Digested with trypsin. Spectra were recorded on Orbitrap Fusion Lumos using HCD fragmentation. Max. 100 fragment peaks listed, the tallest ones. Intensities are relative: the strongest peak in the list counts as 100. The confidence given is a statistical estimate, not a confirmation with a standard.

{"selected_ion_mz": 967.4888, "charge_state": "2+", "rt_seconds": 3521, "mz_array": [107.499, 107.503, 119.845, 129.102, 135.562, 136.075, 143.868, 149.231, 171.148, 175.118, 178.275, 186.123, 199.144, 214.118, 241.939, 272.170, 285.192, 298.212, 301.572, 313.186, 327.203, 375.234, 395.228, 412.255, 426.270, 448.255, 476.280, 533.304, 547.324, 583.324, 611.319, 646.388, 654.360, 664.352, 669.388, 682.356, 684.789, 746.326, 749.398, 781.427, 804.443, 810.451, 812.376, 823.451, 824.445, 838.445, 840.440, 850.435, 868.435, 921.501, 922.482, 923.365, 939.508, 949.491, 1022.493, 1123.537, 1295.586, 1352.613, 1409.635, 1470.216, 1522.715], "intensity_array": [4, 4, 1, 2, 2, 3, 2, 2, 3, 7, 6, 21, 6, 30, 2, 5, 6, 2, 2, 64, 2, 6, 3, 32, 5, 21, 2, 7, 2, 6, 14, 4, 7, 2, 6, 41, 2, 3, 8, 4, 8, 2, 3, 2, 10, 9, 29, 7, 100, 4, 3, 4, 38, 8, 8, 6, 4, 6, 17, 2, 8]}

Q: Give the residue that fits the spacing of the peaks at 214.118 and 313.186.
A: The distance between the peaks is 99.068, which fits the residue mass of valine (V), 99.068.

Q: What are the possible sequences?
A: NVVVIGGGDTGTDCIGTSLR
Posterior probability: 99%

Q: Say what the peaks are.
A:
y1+ 175.118
a2+ 186.123
b2+ 214.118
a3+ 285.192
internal-VVV 298.212
b3+ 313.186
internal-VIGG 327.203
y3+ 375.234
b4-NH3+ 395.228
b4+ 412.255
y4+ 476.280
y5+ 533.304
y6+ 646.388
y7+ 749.398
y10+ 1022.493
y11+ 1123.537
y13+ 1295.586
y14+ 1352.613
y15+ 1409.635
y16+ 1522.715